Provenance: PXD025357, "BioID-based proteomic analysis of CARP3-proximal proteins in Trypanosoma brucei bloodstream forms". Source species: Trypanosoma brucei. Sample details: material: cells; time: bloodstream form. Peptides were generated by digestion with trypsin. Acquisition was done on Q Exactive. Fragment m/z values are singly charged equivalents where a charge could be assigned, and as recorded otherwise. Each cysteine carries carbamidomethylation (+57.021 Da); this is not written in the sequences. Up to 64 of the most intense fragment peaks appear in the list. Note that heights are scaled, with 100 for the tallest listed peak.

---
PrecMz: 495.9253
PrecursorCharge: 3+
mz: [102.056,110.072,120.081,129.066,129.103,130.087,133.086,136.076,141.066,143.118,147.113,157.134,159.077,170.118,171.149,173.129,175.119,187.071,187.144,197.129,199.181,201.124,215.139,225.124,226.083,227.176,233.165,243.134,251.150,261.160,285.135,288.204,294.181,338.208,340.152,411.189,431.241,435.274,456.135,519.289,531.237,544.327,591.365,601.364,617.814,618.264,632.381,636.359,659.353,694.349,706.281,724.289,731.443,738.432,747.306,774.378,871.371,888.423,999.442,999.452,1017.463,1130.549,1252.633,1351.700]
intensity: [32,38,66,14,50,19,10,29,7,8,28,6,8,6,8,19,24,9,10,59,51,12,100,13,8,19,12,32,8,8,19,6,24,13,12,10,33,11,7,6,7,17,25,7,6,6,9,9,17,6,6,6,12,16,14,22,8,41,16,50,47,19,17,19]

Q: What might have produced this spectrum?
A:
1. EILLENDDIHFK	very high

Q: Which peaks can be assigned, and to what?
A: a1 (102.06), immonium H (110.07), immonium F (120.08), y1-H2O (129.10), y1-NH3 (130.09), y1 (147.11), internal-IL-CO (199.18), a2 (215.14), b2-H2O (225.12), internal-IL (227.18), b2 (243.13), internal-IH (251.15), internal-HF (285.14), y2 (294.18), b3-H2O (338.21), y3 (431.24), y4 (544.33), y5 (659.35), y6 (774.38), y7 (888.42), y8-H2O (999.45), y8 (1017.46), y9 (1130.55)

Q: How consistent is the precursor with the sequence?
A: The deviation from the calculated m/z of 495.9243 is +2.0 ppm.

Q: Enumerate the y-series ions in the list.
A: y1, y2, y3, y4, y5, y6, y7, y8 and y9.

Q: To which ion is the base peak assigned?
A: The signal at m/z 215.139 corresponds to a2, namely the first 2 residues (EI), charge 1+, minus CO.